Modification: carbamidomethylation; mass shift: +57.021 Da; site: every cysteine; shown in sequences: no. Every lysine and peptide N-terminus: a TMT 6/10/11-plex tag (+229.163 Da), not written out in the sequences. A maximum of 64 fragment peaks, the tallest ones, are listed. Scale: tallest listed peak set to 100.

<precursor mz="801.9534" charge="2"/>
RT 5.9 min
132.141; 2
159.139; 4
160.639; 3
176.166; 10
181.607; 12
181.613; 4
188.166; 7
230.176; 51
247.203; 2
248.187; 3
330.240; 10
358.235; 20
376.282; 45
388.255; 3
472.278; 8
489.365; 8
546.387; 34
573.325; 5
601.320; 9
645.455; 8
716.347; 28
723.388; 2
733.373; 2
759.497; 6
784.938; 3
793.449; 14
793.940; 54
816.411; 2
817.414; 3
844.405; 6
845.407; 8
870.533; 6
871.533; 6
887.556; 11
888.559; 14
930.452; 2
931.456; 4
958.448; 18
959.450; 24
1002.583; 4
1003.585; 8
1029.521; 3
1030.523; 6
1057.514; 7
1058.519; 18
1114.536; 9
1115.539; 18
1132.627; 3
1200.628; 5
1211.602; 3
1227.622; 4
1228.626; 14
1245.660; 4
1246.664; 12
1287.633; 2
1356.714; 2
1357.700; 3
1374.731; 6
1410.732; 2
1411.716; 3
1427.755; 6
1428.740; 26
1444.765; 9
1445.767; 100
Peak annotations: 376.282 [y1 +K]; 489.365 [y2 +I]; 546.387 [y3 +G]; 645.455 [y4 +V]; 759.497 [y5 +N]; 887.556 [y6 +Q]; 1002.583 [y7 +D]; 1245.660 [y9 +NE]; 358.235 [b1 +Q]; 472.278 [b2 +N]; 601.320 [b3 +E]; 716.347 [b4 +D]; 844.405 [b5 +Q]; 958.448 [b6 +N]; 1057.514 [b7 +V]; 1114.536 [b8 +G]; 1227.622 [b9 +I]; 870.533 [y6-NH3]; 1228.626 [y9-NH3]; 330.240 [a1]; 573.325 [a3]; 816.411 [a5]; 930.452 [a6]; 1029.521 [a7]; 793.449 [prec-NH3++]; 871.533 [y6-NH3 isotope]
Candidates, best first:
#1 QNEDQNVGIK (high, 99%)
Matched intensity: 39%
Backbone bonds with an ion: 9 of 9
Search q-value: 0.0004
Protein's organism: Escherichia coli
Precursor neutral mass: 1601.892 Da
Specificity: one end was not made by the enzyme

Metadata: The sample material stems from Escherichia coli. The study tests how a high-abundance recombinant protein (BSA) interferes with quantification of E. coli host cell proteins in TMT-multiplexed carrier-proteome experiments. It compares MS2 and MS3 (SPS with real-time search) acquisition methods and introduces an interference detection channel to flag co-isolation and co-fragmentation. Recorded for this sample: strain: DH5-alpha; material: cell lysate digest; medium: LB broth. For digestion, trypsin was used. Instrument: Orbitrap Fusion (fragmentation by HCD).